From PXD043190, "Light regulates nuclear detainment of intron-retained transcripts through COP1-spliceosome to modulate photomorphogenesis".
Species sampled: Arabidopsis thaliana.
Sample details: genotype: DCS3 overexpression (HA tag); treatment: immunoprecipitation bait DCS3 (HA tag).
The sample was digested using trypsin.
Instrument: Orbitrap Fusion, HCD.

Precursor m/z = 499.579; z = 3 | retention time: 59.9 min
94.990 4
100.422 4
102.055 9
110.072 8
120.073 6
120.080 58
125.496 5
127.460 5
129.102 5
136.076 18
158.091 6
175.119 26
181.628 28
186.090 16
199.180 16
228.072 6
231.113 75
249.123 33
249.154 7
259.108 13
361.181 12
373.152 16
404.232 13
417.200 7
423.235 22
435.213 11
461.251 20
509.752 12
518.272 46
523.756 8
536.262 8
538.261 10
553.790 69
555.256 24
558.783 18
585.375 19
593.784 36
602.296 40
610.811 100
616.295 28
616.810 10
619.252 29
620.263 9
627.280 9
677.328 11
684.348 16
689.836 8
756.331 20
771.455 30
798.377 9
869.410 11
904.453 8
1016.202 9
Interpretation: EFNANNIRDTFR, high
Calculated mass: 1495.7168 Da
Explained intensity: 52%
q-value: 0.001
Stretches of unproven order: I7-R8, T10-F11
Ion assignments:
94.990 4 unassigned
100.422 4 unassigned
102.055 9 a1
110.072 8 unassigned
120.073 6 unassigned
120.080 58 F immonium
125.496 5 unassigned
127.460 5 unassigned
129.102 5 unassigned
136.076 18 unassigned
158.091 6 y1-NH3
175.119 26 y1
181.628 28 unassigned
186.090 16 internal-NA
199.180 16 unassigned
228.072 6 unassigned
231.113 75 unassigned
249.123 33 a2
249.154 7 unassigned
259.108 13 b2-H2O
361.181 12 unassigned
373.152 16 b3-H2O
404.232 13 y6 2+
417.200 7 unassigned
423.235 22 y3
435.213 11 unassigned
461.251 20 y7 2+
509.752 12 y8-NH3 2+
518.272 46 y8 2+
523.756 8 unassigned
536.262 8 unassigned
538.261 10 y4
553.790 69 y9 2+
555.256 24 unassigned
558.783 18 unassigned
585.375 19 unassigned
593.784 36 unassigned
602.296 40 y10-NH3 2+
610.811 100 y10 2+
616.295 28 unassigned
616.810 10 unassigned
619.252 29 unassigned
620.263 9 unassigned
627.280 9 unassigned
677.328 11 y5-NH3
684.348 16 y11 2+
689.836 8 unassigned
756.331 20 unassigned
771.455 30 unassigned
798.377 9 unassigned
869.410 11 unassigned
904.453 8 y7-NH3
1016.202 9 unassigned